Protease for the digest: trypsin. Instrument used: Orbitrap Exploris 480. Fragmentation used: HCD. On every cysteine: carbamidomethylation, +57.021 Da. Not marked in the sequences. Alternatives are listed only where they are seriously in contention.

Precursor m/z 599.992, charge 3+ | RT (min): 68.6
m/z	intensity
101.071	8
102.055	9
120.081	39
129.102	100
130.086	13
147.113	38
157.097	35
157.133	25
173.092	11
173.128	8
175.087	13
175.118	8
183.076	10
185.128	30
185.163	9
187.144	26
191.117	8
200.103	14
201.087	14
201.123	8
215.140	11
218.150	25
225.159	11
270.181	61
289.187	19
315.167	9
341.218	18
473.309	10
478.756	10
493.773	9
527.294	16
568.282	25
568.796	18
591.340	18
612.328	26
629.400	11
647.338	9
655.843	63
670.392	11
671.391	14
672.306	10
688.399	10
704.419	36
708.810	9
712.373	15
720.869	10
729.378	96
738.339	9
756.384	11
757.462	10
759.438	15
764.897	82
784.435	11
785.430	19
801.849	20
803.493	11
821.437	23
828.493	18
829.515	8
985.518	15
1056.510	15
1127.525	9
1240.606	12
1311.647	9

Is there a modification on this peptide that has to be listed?
The answer is no.

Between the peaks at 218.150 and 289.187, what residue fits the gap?
A residue mass of 71.037, that of alanine (A), matches the observed gap of 71.037.

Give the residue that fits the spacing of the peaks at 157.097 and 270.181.
A residue mass of 113.084, that of leucine or isoleucine (L/I), matches the observed gap of 113.084.

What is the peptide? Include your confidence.
GVIAFSSGNHAQGVALAAK
Confidence: very high

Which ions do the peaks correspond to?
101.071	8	immonium Q
102.055	9	unassigned
120.081	39	immonium F
129.102	100	a_2
130.086	13	y_1-NH3
147.113	38	y_1
157.097	35	b_2
157.133	25	int(IA-CO)
173.092	11	unassigned
173.128	8	unassigned
175.087	13	unassigned
175.118	8	unassigned
183.076	10	unassigned
185.128	30	int(IA)
185.163	9	unassigned
187.144	26	unassigned
191.117	8	unassigned
200.103	14	int(AQ)
201.087	14	unassigned
201.123	8	y_2-NH3
215.140	11	unassigned
218.150	25	y_2
225.159	11	unassigned
270.181	61	b_3
289.187	19	y_3
315.167	9	unassigned
341.218	18	b_4
473.309	10	y_5
478.756	10	unassigned
493.773	9	unassigned
527.294	16	unassigned
568.282	25	unassigned
568.796	18	unassigned
591.340	18	unassigned
612.328	26	y_13^2
629.400	11	y_7
647.338	9	unassigned
655.843	63	y_14^2
670.392	11	unassigned
671.391	14	unassigned
672.306	10	unassigned
688.399	10	unassigned
704.419	36	unassigned
708.810	9	unassigned
712.373	15	unassigned
720.869	10	y_15-NH3^2
729.378	96	y_15^2
738.339	9	unassigned
756.384	11	y_16-NH3^2
757.462	10	y_8
759.438	15	unassigned
764.897	82	y_16^2
784.435	11	unassigned
785.430	19	unassigned
801.849	20	unassigned
803.493	11	unassigned
821.437	23	y_17^2
828.493	18	y_9
829.515	8	unassigned
985.518	15	unassigned
1056.510	15	unassigned
1127.525	9	unassigned
1240.606	12	unassigned
1311.647	9	unassigned

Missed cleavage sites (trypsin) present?
Missed sites: 0.

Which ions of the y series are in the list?
y1, y2, y3, y5, y7, y8, y9, y13, y14, y15, y16 and y17.

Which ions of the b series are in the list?
b2, b3 and b4.